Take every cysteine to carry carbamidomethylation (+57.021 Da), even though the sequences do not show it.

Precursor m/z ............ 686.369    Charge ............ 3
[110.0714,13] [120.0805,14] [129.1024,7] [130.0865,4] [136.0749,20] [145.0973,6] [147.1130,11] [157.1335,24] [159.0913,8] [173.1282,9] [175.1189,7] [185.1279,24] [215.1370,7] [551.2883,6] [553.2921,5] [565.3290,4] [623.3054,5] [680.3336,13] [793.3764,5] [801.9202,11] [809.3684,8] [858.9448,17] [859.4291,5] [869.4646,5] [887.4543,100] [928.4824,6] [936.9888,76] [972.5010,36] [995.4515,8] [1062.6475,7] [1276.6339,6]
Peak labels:
y1 +R	175.1189
y4 +FTQ	551.2883
y5 +E	680.3336
y6 +E	809.3684
y7 +W	995.4515
y10 +PAI	1276.6339
y13++ +GLR	801.9202
y14++ +N	858.9448
y15++ +G	887.4543
y16++ +V	936.9888
y17++ +A	972.5010
b2 +LA	185.1279
b11	1062.6475
y16-NH3++	928.4824
b16-NH3++	869.4646
a2	157.1335
imm(F)	120.0805
imm(W)	159.0913
Match: LAVGNGLRPAIWEEFTQR - 99%
PTMs: none; Formula: C93H145N27O26; Share of listed intensity explained: 79%; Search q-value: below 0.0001; Protein match: Long-chain fatty acid transport protein 1 (Slc27a1, Q60714); Neutral mass: 2056.085 Da

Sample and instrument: Species in the dataset: Homo sapiens and Mus musculus. The sample: strain: C57BL/6; material: cerebellum; genotype: Sacs knockout; extract: whole tissue lysate (8 M urea); method: Orbitrap Exploris 480. Digestion was done with trypsin. Fragmentation mode: HCD.